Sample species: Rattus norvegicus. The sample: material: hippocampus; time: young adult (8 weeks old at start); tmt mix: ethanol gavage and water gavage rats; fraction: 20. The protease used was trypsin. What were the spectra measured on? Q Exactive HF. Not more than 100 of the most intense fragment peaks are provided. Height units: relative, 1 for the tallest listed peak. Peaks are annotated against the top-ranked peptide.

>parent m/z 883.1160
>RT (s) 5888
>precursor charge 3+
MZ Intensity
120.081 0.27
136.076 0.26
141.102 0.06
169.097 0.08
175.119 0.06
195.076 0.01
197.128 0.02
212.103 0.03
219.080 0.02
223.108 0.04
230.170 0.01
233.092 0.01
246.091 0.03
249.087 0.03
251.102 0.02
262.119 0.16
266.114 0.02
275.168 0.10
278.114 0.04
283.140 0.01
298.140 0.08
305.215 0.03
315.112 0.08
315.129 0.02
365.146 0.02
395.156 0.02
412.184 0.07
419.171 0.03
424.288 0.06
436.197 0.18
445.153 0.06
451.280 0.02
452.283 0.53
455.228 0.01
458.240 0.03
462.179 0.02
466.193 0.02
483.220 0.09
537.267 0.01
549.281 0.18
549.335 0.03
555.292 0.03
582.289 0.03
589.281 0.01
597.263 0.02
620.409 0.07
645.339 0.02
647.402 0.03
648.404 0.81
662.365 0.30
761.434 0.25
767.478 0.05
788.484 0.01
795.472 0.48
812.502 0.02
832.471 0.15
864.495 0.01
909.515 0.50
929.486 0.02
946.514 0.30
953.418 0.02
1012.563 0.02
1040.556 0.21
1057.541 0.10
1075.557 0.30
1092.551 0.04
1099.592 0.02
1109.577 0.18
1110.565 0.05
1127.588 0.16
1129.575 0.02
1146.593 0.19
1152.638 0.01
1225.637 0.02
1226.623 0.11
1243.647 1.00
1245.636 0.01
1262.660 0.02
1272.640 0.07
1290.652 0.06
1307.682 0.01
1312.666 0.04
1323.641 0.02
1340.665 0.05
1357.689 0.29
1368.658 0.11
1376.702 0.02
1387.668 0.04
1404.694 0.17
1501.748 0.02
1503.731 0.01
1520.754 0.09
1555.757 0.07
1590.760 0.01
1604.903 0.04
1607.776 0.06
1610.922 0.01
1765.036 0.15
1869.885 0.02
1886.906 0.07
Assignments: 1243.647: y11; 648.404: b3; 452.283: b1; 909.515: b5; 795.472: b4; 662.365: y5; 1075.557: y9; 946.514: y8; 1357.689: y12; 120.081: imm F; 136.076: imm Y; 761.434: y6; 1040.556: b6; 1146.593: y10; 1109.577: b7-H2O; 436.197: y3; 549.281: y4; 1404.694: b9; 262.119: internal-FN; 1127.588: b7; 832.471: y7; 1226.623: y11-NH3; 1057.541: y9-H2O; 1520.754: y13; 483.220: internal-PAENA; 169.097: internal-PA; 298.140: internal-PAE; 620.409: a3; 1555.757: b11-NH3; 412.184: internal-NPAE; 1272.640: b8-H2O; 1886.906: b14; 1607.776: y14; 141.102: internal-PA-CO; 175.119: y1; 424.288: a1; 1290.652: b8; 767.478: a4; 1110.565: b7-NH3; 1340.665: y12-NH3; 1387.668: b9-NH3; 223.108: internal-SY-CO; 278.114: internal-YN; 419.171: y3-NH3; 458.240: internal-PVFN; 246.091: internal-NM; 582.289: internal-PAENAV; 549.335: b2; 212.103: internal-NP; 305.215: whole tag; 1225.637: y11-H2O; 1012.563: a6; 929.486: y8-NH3; 1501.748: b10; 1262.660: a8; 251.102: internal-SY; 365.146: internal-SYN; 1129.575: y10-NH3; 315.129: internal-AEN; 1099.592: a7; 1376.702: a9; 1869.885: b14-NH3; 197.128: internal-PV; 645.339: y5-NH3; 219.080: internal-MS; 283.140: internal-NPA; 233.092: internal-SY-H2O; 1590.760: y14-NH3; 1503.731: y13-NH3; 589.281: internal-PVFNM
Proposed sequence: (+304.21)-FPVFNMSYNPAENAVLLC(+57.02)TR (prob. 0.99)
Molecular formula: C113[13C]7H184N28[15N]2O33S2 | Calculated monoisotopic mass: 2646.3259 Da | Intensity explained: 90% | Bond coverage: 18 of 19 | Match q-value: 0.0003 | Protein match: Coatomer subunit alpha (Copa, G3V6T1) | Precursor neutral mass: 2646.326 Da